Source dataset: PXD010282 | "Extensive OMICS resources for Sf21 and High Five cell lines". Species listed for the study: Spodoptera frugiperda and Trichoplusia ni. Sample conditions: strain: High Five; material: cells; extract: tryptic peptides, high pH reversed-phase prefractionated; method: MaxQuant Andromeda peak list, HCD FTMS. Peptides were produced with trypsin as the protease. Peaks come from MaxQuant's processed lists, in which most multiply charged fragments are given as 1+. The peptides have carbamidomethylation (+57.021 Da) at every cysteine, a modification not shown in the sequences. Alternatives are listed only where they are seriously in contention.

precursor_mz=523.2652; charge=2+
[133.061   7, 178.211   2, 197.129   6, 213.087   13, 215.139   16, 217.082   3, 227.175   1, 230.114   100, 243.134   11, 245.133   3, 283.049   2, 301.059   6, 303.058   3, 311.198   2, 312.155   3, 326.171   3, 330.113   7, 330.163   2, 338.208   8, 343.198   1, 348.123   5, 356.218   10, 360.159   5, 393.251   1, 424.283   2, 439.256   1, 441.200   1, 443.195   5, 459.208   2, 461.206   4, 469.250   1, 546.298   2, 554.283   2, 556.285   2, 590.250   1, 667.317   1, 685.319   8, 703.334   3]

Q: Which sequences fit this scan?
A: EILMDTLPN (0.99)

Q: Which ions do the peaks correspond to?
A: 133.06 y1; 213.09 y2-NH3; 215.14 a2; 217.08 internal DT; 227.18 internal IL; 230.11 y2; 243.13 b2; 245.13 internal LM; 326.17 y3-NH3; 330.11 internal MDT-H2O; 338.21 b3-H2O; 343.20 y3; 348.12 internal MDT; 356.22 b3; 360.16 internal LMD; 461.21 internal LMDT; 469.25 b4-H2O; 685.32 b6-H2O; 703.33 b6

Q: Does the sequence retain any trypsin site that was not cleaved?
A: There are none.

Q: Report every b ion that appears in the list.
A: b2, b3 and b6.